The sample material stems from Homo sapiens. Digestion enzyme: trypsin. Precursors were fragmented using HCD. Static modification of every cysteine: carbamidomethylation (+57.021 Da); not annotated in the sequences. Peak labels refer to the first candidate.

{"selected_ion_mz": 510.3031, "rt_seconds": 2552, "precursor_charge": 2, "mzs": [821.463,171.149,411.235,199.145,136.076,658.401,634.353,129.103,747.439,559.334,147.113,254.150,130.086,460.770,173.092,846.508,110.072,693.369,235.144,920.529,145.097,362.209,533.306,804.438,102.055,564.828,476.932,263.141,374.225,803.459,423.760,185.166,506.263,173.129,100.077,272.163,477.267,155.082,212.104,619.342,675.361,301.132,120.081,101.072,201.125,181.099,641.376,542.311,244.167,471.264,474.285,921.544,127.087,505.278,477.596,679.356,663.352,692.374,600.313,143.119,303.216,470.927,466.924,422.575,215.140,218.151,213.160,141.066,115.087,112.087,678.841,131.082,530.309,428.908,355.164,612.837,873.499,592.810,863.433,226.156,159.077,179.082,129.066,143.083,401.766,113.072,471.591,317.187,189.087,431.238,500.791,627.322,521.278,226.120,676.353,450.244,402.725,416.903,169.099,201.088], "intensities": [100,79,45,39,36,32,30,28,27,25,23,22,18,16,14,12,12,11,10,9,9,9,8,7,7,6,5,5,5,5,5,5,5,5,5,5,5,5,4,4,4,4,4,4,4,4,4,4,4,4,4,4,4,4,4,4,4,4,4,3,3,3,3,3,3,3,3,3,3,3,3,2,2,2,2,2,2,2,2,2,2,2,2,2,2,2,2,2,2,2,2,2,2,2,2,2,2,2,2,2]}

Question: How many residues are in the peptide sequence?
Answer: Number of residues: 9.

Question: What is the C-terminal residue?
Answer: Lysine (K)

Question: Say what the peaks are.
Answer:
| m/z | ion |
|---|---|
| 147.113 | y1 +K |
| 218.151 | y2 +A |
| 559.334 | y5 +ARN |
| 658.401 | y6 +V |
| 821.463 | y7 +Y |
| 411.235 | y7^2 |
| 920.529 | y8 +V |
| 460.770 | y8^2 |
| 199.145 | b2 +VV |
| 362.209 | b3 +Y |
| 873.499 | b8 |
| 129.103 | y1-H2O |
| 130.086 | y1-NH3 |
| 201.125 | y2-NH3 |
| 471.264 | y4-NH3 |
| 542.311 | y5-NH3 |
| 641.376 | y6-NH3 |
| 804.438 | y7-NH3 |
| 402.725 | y7-NH3^2 |
| 171.149 | a2 |
| 235.144 | int. VY-CO |
| 263.141 | int. VY |
| 112.087 | R-NH3 immonium |
| 136.076 | Y immonium |

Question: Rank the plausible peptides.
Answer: VVYVARNAK
P(correct): 99%